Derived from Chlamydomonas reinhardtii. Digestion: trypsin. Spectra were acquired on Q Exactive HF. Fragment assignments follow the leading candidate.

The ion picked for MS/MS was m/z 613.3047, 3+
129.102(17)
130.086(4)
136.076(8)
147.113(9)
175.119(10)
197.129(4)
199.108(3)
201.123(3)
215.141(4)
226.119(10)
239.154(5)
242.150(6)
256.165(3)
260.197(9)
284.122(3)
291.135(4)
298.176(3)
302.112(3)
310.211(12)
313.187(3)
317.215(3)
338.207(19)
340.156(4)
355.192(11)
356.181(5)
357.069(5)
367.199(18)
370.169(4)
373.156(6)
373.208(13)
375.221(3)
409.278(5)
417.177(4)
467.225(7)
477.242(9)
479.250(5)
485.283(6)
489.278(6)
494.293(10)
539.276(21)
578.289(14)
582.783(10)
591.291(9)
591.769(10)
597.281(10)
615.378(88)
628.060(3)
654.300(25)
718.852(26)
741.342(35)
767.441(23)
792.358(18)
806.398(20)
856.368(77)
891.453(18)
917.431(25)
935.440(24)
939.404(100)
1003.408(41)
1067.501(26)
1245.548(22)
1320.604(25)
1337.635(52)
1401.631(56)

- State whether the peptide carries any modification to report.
  Yes, this peptide carries cyclisation to pyroglutamate on the N-terminus and oxidation on M9.

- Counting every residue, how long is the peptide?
  17 residues.

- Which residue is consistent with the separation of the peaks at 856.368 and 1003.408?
  The interval measures 147.040 and matches methionine (M) with oxidation, residue mass 147.035.

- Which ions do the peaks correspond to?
  147.11  y1 +K
367.20  y3 +GY
539.28  y5 +TA
654.30  y6 +D
741.34  y7 +S
856.37  y8 +D
1003.41  y9 +M(ox)
1245.55  y11 +NK
1401.63  y13 +GV
338.21  b3 +(pyro)-QLI
494.29  b5 +VG
129.10  y1-H2O
130.09  y1-NH3
939.40  y9-CH4SO
1067.50  y10-CH4SO
1337.64  y13-CH4SO
197.13  a2
310.21  a3
256.17  internal VGV
136.08  immonium Y

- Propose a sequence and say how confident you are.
  (pyro)-QLIVGVNKM(ox)DSDTAGYK
Probability correct: 0.99